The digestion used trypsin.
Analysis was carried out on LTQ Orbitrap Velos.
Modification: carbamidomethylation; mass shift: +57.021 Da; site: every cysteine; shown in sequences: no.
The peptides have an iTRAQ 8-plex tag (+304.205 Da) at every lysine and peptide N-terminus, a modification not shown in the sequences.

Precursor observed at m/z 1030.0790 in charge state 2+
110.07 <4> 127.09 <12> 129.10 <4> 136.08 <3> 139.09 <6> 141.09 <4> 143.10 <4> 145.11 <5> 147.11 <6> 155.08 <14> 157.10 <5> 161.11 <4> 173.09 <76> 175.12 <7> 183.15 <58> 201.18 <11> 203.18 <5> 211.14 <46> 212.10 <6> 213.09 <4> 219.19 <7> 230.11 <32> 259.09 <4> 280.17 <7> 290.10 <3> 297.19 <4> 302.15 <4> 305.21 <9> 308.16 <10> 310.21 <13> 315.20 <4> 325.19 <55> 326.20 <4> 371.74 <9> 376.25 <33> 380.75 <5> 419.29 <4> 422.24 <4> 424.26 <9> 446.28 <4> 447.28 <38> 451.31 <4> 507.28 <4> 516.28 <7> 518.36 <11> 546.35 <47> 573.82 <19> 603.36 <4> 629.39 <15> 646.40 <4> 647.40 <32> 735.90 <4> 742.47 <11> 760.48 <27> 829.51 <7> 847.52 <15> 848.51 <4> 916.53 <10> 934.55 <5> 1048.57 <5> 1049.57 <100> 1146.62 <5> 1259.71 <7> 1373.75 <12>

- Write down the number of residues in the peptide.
  Residues: 18.

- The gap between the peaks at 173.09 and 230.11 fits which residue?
  The interval measures 57.02 and matches glycine (G), residue mass 57.02.

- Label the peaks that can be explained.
  173.09 y2, 230.11 y3, 376.25 b1, 447.28 b2, 546.35 b3, 647.40 b4, 760.48 b5, 847.52 b6, 934.55 b7, 1049.57 b8, 1146.62 b9, 1259.71 b10, 1373.75 b11, 155.08 y2-H2O, 212.10 y3-H2O, 629.39 b4-H2O, 742.47 b5-H2O, 829.51 b6-H2O, 916.53 b7-H2O, 419.29 a2, 518.36 a3, 183.15 internal PI-CO, 211.14 internal PI, 213.09 internal DP, 290.10 internal SSD, 302.15 internal FGP, 310.21 internal PIV, 325.19 internal PIN, 422.24 internal PINP

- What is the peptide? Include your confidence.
  - AAVTLSSDPINPIVFGPG - near certain

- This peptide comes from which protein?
  Uncharacterized protein (PHATRDRAFT_44488, B7FUA4), residues 322 to 339.

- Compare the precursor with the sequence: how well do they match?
  Calc. m/z 1030.0725, error +6.3 ppm.

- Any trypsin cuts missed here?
  Missed cleavages: none.

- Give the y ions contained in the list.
  y2 and y3.